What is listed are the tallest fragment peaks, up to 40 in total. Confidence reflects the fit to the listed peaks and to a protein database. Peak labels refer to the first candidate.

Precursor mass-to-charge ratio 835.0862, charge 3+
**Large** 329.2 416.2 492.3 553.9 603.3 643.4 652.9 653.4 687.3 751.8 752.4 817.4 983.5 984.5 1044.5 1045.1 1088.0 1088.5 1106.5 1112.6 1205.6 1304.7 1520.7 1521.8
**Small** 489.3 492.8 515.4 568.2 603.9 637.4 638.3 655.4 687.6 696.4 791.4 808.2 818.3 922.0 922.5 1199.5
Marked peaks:
- y3 +PGR, 329.2
- y4 +S, 416.2
- y5 +V, 515.4
- y6 +Q, 643.4
- y10, 983.5
- y10²⁺, 492.3
- y11 +E, 1112.6
- y12 +S, 1199.5
- b6²⁺, 489.3
- b7 +E, 1106.5
- b7²⁺, 553.9
- b8 +V, 1205.6
- b8²⁺, 603.3
- b9 +V, 1304.7
- b9²⁺, 652.9
- b10²⁺ +S, 696.4
- b11 +E, 1520.7
- b17²⁺, 1044.5
- b18²⁺ +S, 1088.0
- b10-H2O²⁺, 687.3
- b11-H2O²⁺, 751.8
- b15-H2O²⁺, 922.0
- y10 isotope, 984.5
- b11 isotope, 1521.8
Assignment: (+304.21)-EN(+0.98)GEELEVVSEPGSVQVSPGR
Match probability: 0.80

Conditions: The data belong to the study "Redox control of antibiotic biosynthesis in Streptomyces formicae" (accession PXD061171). The sample was sourced from Streptomyces formicae. Conditions of this sample: material: whole-cell biomass; medium: SFM agar; time: 5 days growth. The proteins were cleaved with trypsin. Spectra were acquired by CID fragmentation; the instrument was Orbitrap Eclipse. Fragment m/z values are accurate only to about 0.5.